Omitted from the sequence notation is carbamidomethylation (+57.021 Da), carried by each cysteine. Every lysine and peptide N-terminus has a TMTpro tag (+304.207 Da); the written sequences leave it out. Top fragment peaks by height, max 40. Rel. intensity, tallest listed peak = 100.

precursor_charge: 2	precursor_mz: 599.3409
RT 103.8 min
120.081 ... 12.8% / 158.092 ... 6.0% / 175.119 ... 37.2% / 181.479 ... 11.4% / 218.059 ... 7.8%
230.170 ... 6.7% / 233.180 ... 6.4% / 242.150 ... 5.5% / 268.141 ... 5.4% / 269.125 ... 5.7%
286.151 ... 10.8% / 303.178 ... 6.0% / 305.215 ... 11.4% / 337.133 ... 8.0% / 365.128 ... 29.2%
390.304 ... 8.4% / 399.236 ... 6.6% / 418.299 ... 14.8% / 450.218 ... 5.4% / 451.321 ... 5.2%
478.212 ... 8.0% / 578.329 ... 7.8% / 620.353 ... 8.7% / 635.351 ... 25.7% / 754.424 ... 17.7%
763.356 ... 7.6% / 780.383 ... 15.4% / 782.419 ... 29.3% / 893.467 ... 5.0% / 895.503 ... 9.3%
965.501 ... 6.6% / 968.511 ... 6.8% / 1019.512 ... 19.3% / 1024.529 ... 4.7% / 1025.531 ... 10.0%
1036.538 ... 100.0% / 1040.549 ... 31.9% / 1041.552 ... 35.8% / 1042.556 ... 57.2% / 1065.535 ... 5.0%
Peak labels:
m/z 175.119: y1
m/z 782.419: b4
m/z 365.128: internal CGF
m/z 635.351: b3
m/z 754.424: a4
m/z 780.383: y6
m/z 418.299: b1
m/z 120.081: immonium F
m/z 305.215: tag ion
m/z 286.151: y2-NH3
m/z 895.503: b5
m/z 620.353: y5
m/z 390.304: a1
m/z 478.212: internal CGFL
m/z 578.329: b2
m/z 763.356: y6-NH3
m/z 399.236: y3-NH3
m/z 158.092: y1-NH3
m/z 303.178: y2
Sequence: ICGFLQR
Confidence: 0.99
Alternatives: none found
Elemental formula: C47[13C]7H89N13[15N]2O13S | Intensity explained: 44%

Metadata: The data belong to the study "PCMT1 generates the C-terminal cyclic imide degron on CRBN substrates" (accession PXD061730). The study's record names Homo sapiens and Mus musculus. Sample conditions: run type: fraction series; material: hippocampus; tmt channels: wild type and Crbn knockout mice (4 each); fraction: 7. The digest was prepared with trypsin. Peptides were fragmented with HCD and the spectra were recorded on Orbitrap Eclipse.